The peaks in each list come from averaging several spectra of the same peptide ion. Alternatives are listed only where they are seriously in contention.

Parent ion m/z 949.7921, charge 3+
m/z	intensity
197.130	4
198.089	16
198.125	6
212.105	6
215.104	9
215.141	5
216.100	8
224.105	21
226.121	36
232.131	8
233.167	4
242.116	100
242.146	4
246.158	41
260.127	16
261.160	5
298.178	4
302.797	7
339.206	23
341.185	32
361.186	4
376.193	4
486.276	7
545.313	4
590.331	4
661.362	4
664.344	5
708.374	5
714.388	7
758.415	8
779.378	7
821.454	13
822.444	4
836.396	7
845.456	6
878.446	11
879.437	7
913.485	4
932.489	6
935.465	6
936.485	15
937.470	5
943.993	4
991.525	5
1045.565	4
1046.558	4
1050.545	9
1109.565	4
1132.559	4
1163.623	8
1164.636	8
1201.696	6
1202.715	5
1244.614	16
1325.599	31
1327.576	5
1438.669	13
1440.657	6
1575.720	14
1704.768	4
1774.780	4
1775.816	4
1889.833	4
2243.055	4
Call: [+58.0055]-TTVPQIFIDAQHIGGC[+57.0215]DDLYALDAR
P(correct): 99%
Mods: carboxymethylation on the N-terminus and carbamidomethylation on C16; Theoretical neutral mass: 2846.3545 Da; Matched intensity: 33%; Protein: Glutaredoxin 3 (grxC, P0AC62); Organism: Escherichia coli; Residues whose order the peaks leave open: T1-V3, P4-F7, D9-Q11, G14-D17, A21-L22, A24-R25
Assignments:
246.158: y2
298.178: int(TVP)
339.206: int(PQI)
361.186: y3
376.193: int(FID)
486.276: int(PQIF)
545.313: y5
708.374: y6
714.388: int(PQIFID)
779.378: y14-H2O(2+)
821.454: y7
822.444: y7 13C
845.456: b7
936.485: y8
1244.614: y22(2+)
1325.599: y12
1438.669: y13
1575.720: y14
1889.833: y17

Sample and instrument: Organism(s): Escherichia coli. Which fragmentation method? HCD.